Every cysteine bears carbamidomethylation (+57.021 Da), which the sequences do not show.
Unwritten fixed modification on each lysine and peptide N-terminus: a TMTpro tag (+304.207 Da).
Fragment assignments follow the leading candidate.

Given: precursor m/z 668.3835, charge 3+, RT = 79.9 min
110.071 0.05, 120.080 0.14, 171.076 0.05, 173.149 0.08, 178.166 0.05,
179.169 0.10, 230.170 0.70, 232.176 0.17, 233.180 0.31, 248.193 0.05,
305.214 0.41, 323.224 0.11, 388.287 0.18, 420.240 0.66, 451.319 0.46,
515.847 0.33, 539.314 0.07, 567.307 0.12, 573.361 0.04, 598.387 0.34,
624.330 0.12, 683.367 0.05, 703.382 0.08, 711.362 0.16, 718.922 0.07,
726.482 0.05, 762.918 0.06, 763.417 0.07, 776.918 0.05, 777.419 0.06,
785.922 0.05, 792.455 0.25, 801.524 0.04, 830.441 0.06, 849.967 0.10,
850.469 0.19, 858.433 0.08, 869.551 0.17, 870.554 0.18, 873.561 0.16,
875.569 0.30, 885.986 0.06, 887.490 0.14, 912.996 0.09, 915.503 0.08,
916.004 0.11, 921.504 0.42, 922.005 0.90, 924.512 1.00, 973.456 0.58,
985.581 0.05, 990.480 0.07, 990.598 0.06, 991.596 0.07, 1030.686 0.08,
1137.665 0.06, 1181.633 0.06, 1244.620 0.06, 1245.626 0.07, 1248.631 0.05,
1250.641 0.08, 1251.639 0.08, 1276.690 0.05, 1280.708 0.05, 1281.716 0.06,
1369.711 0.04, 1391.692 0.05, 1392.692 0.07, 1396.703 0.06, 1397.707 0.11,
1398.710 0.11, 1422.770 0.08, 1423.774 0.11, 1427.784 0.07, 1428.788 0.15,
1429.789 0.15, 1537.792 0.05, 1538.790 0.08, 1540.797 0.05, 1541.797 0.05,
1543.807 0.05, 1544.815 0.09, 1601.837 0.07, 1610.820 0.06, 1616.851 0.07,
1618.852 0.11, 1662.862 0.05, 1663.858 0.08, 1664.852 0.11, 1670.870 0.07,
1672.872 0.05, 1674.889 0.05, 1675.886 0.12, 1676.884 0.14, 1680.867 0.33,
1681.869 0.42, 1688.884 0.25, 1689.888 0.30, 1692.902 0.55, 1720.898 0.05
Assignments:
451.319 y1 +K
598.387 y2 +F
1030.686 y3 +K
515.847 y3^2+
573.361 y4^2+ +D
718.922 y7^2+ +GSF
792.455 y8^2+ +F
420.240 b1 +D
567.307 b2 +F
624.330 b3 +G
711.362 b4 +S
858.433 b5 +F
973.456 b6 +D
703.382 b7^2+ +K
776.918 b8^2+ +F
539.314 a2
683.367 a4
120.080 immonium F
305.214 cleaved tag
777.419 b8^2+ iso1
Ranked matches: {"DFGSFDKFK": 0.99}
Elemental formula: C76[13C]21H146N14[15N]6O24 | Theoretical neutral mass: 2002.1345 Da | Precursor mass error: -2.9 ppm | Bonds covered: 8 of 8 | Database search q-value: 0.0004 | Observed mass: 2002.129 Da

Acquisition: This sample is of Homo sapiens origin. Proteins were proteolysed with trypsin. The peptide ions were fragmented by HCD; the mass spectrometer was Orbitrap Exploris 480.